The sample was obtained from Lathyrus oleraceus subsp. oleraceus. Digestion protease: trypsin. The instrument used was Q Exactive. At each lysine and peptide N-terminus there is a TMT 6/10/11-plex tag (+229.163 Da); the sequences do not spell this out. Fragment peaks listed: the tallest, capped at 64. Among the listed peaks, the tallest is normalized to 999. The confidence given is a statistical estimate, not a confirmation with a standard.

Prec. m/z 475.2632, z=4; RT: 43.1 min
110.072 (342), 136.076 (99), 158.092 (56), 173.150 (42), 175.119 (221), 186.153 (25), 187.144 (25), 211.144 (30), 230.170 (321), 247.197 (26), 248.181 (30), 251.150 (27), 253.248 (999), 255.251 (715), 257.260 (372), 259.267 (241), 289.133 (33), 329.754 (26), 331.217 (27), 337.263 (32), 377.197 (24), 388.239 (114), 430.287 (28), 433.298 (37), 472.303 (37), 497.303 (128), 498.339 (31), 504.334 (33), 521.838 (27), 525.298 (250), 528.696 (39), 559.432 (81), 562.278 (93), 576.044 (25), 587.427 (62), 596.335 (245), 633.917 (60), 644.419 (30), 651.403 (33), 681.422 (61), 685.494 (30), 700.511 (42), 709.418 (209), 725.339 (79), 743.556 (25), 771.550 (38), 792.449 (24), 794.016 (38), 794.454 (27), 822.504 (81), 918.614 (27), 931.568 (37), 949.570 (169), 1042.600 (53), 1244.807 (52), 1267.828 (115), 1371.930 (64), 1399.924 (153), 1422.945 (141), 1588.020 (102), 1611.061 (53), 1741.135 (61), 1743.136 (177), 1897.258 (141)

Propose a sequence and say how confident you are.
TGHALLHTLYGQAMR
Estimated probability: 0.99

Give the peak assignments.
110.072: imm(H), 136.076: imm(Y), 158.092: y1-17, 175.119: y1, 230.170: tag ion, 289.133: y2-17, 331.217: b1, 377.197: y3, 388.239: b2, 497.303: a3, 525.298: b3, 562.278: y5, 596.335: b4, 681.422: a5, 709.418: b5, 725.339: y6, 822.504: b6, 1042.600: b8-18

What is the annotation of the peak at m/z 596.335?
The annotation at m/z 596.335 is b4, which stands for the first 4 residues (TGHA), charge 1+.

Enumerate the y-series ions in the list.
y1, y3, y5 and y6.

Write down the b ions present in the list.
b1, b2, b3, b4, b5 and b6.